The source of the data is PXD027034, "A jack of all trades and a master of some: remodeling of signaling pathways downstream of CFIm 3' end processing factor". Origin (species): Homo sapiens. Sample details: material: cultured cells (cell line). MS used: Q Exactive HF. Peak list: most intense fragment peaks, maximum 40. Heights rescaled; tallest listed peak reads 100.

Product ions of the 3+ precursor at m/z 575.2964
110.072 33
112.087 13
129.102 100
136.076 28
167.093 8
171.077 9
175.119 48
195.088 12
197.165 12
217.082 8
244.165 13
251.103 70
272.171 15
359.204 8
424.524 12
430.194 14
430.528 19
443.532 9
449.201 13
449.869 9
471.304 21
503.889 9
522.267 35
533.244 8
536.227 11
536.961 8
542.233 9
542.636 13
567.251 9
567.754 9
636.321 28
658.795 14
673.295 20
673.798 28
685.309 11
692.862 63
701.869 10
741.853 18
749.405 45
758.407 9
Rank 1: unidentified
Observed mass: 1722.867 Da